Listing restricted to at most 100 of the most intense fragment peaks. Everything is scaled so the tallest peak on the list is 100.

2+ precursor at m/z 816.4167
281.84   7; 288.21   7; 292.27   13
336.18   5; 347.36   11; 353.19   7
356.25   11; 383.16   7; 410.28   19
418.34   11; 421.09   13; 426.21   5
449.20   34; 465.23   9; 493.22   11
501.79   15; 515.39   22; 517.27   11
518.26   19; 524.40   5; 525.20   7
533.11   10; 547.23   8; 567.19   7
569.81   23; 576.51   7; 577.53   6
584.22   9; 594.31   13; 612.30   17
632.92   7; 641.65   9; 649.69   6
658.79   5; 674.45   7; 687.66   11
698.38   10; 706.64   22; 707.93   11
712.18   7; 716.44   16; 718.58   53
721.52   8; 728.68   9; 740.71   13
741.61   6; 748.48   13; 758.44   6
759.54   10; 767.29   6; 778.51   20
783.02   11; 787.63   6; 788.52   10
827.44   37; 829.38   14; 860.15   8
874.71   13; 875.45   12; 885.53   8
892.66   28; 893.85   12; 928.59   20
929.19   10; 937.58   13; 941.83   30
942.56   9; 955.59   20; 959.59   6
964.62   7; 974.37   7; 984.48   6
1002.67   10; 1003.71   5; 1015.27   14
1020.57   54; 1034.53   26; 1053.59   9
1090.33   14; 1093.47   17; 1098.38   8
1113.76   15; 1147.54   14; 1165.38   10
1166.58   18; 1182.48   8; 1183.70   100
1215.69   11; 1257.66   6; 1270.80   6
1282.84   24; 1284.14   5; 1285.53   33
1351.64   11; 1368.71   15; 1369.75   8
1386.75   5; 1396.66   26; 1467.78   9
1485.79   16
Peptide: TTFVYQSSSNVATVK (firm)
Calculated mass: 1630.8203 Da; Share of listed intensity explained: 39%; Bond coverage: 11 of 14; Precursor neutral mass: 1630.819 Da; Specificity: one end was not made by the enzyme
Labelled peaks: 1183.70 -> y11 | 1020.57 -> y10 | 718.58 -> y7 | 827.44 -> b7 | 449.20 -> b4 | 1285.53 -> b12 | 892.66 -> y9 | 1282.84 -> y12 | 1166.58 -> y11-NH3 | 612.30 -> b5 | 1485.79 -> b14 | 1368.71 -> b13-H2O | 594.31 -> b5-H2O | 893.85 -> y9 isotope | 517.27 -> y5 | 347.36 -> y3 | 418.34 -> y4 | 788.52 -> y8-NH3 | 1467.78 -> b14-H2O | 1369.75 -> b13-H2O isotope | 787.63 -> y8-H2O | 984.48 -> b9-NH3 | 1257.66 -> a12 | 1386.75 -> b13

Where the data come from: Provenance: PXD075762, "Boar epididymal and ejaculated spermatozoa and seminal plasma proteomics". Organism: Sus scrofa domesticus. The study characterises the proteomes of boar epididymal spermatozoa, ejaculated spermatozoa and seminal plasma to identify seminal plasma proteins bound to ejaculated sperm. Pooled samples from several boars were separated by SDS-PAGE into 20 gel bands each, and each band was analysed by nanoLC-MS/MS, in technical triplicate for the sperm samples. Conditions of this sample: strain: Pietrain; material: ejaculated spermatozoa; health: mature fertile; fraction: gel band 16; extract: SDS extraction, SDS-PAGE in-gel tryptic digest. Digestion: trypsin. Mass spectrometer LTQ Orbitrap Velos, fragmentation CID. Expect fragment mass errors of up to 0.5 m/z.